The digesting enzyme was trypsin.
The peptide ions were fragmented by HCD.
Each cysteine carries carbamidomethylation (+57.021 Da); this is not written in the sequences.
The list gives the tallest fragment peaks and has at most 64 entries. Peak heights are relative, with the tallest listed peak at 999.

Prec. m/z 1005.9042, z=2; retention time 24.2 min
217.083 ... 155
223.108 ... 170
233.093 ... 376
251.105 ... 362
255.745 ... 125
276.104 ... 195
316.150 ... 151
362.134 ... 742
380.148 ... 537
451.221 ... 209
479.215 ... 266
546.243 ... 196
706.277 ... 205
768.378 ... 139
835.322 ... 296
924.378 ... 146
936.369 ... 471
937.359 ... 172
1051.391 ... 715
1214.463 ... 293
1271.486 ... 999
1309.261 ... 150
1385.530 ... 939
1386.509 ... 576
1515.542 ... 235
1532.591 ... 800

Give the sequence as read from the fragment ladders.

The precursor at m/z 1005.9042, charge 2+, has a neutral mass of 2009.794 Da.

For the y series, read from the C-terminus and start from water plus a proton (19.018):
y2 276.104: +257.086 = a gap that could be C(+57.02) + P, or E + Q
y4 546.243: +270.139 = a gap that could be N + R
y5 706.277: +160.034 = C(+57.02)
y6 835.322: +129.045 = E
y7 936.369: +101.047 = T
y8 1051.391: +115.022 = D
y9 1214.463: +163.072 = Y
y10 1271.486: +57.023 = G
y11 1385.530: +114.044 = N
y12 1532.591: +147.061 = F
Between the last y ion and the whole peptide (MH+): 478.21 = an open gap

b ladder from the N-terminus, baseline proton = 1.007:
b2 251.105: +250.098 = a gap that could be S + Y
b3 380.148: +129.043 = E
b4 479.215: +99.067 = V

Putting the steps together: [250.098]EVFNGYDTEC[270.139][257.086]. This is not a full sequence.

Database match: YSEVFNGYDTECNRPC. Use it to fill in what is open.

Gap 250.098 -> YS (250.095)
Gap 270.139 -> NR (270.144)
Gap 257.086 -> PC[Carbamidomethyl] (257.083)
The whole peptide comes to 2009.788 Da, against 2009.794 measured.

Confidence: firm, 99%
Assignments:
y2 276.104
y4 546.243
y5 706.277
y6 835.322
y7 936.369
y8 1051.391
y9 1214.463
y10 1271.486
y11 1385.530
y12 1532.591
y15 2+ 924.378
b2 251.105
b3 380.148
b4 479.215
y12-NH3 1515.542
b2-H2O 233.093
b3-H2O 362.134
a2 223.108
a4 451.221
internal-SE 217.083
internal-SEV 316.150